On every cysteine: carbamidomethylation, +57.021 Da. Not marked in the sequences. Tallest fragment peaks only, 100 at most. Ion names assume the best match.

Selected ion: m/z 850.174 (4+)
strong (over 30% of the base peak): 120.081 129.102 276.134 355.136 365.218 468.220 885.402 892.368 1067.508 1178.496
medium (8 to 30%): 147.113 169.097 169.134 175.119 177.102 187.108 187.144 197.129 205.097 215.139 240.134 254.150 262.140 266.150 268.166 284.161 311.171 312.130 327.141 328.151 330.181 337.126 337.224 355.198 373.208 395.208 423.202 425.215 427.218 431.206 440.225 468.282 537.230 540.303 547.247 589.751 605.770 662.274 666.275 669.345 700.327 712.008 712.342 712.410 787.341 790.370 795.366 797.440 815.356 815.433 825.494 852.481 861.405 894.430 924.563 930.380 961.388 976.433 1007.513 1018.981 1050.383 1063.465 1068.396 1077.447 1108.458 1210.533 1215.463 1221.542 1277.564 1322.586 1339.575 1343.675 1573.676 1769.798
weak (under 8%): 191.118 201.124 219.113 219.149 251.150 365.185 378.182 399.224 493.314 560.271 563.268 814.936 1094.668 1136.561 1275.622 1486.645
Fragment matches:
m/z 175.119: y1
m/z 547.247: y4
m/z 662.274: y5
m/z 790.370: y6
m/z 861.405: y7
m/z 431.206: y7^2+
m/z 976.433: y8
m/z 1063.465: y9
m/z 1210.533: y10
m/z 605.770: y10^2+
m/z 1339.575: y11
m/z 1486.645: y12
m/z 1573.676: y13
m/z 787.341: y13^2+
m/z 1769.798: y15
m/z 885.402: y15^2+
m/z 1018.981: y18^2+
m/z 1067.508: y19^2+
m/z 712.008: y19^3+
m/z 355.136: b3
m/z 468.220: b4
m/z 795.366: b7
m/z 894.430: b8
m/z 1007.513: b9
m/z 1136.561: b10
m/z 814.936: b15^2+
m/z 337.126: b3-18
m/z 327.141: a3
m/z 440.225: a4
m/z 266.150: internal PPA
m/z 268.166: internal PAV
m/z 284.161: internal PVS
m/z 328.151: internal PTE
m/z 355.198: internal EKP
m/z 365.218: internal PPAV
m/z 427.218: internal PTEV
m/z 468.282: internal IEKP
m/z 540.303: internal PTEVI
m/z 560.271: internal PVSFE
m/z 669.345: internal PTEVIE
m/z 120.081: imm(F)
m/z 712.342: y19^3+ isotope
m/z 815.433: b15^2+ isotope
Match: [Carbamyl]-SSHLPTEVIEKPPAVPVSFEFSDAKDENER, confident
Modifications: carbamylation on the N-terminus
Chemical formula: C149H229N39O52
Monoisotopic mass: 3396.6474 Da
Protein: Microtubule-associated protein 1B (MAP1B, P46821)
Location: 1345-1374
Species: Homo sapiens
Residues whose order the peaks leave open: S1-H3, P5-E7, P13-V15, P16-V17, E27-E29

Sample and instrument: Sample organism: Homo sapiens. The enzyme used for digestion was trypsin. The experiment used HCD for fragmentation.